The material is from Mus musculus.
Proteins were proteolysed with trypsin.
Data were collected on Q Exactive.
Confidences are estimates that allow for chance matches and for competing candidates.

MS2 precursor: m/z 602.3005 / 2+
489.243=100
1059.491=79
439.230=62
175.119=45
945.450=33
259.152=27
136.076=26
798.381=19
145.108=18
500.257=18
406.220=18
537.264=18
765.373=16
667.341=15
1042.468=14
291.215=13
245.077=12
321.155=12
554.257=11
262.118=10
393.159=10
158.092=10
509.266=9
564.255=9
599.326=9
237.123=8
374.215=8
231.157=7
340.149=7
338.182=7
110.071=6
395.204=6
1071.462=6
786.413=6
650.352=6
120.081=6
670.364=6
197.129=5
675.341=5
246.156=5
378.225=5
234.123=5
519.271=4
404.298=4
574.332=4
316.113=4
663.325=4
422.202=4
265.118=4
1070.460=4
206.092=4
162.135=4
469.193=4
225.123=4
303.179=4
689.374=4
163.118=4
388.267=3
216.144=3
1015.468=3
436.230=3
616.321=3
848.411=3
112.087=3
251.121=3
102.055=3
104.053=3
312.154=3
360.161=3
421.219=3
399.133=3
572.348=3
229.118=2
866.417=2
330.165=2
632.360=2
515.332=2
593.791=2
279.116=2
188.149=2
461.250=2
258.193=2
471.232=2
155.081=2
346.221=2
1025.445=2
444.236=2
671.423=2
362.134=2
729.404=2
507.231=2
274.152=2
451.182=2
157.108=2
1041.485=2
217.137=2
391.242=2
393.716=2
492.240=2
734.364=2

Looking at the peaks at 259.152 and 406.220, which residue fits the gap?
Peak-to-peak difference 147.068; matches phenylalanine (F), residue mass 147.068.

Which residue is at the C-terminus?
The residue is arginine (R).

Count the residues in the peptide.
A total of 8 residues.

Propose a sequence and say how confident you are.
(+144.10)-NFMIDTYR, 99%

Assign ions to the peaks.
104.05: imm(M), 112.09: imm(R-NH3), 120.08: imm(F), 136.08: imm(Y), 145.11: intact tag, 157.11: y1-H2O, 158.09: y1-NH3, 175.12: y1, 229.12: int ID, 231.16: a1, 237.12: int TY-CO, 251.12: int FM-CO, 259.15: b1, 265.12: int TY, 279.12: int FM, 312.15: int IDT-H2O, 321.16: y2-NH3, 330.17: int IDT, 338.18: y2, 360.16: int MID, 378.23: a2, 406.22: b2, 421.22: y3-H2O, 422.20: y3-NH3, 439.23: y3, 507.23: int FMID, 509.27: a3, 537.26: b3, 554.26: y4, 593.79: prec-NH3++, 650.35: b4, 667.34: y5, 765.37: b5, 798.38: y6, 848.41: b6-H2O, 866.42: b6, 945.45: y7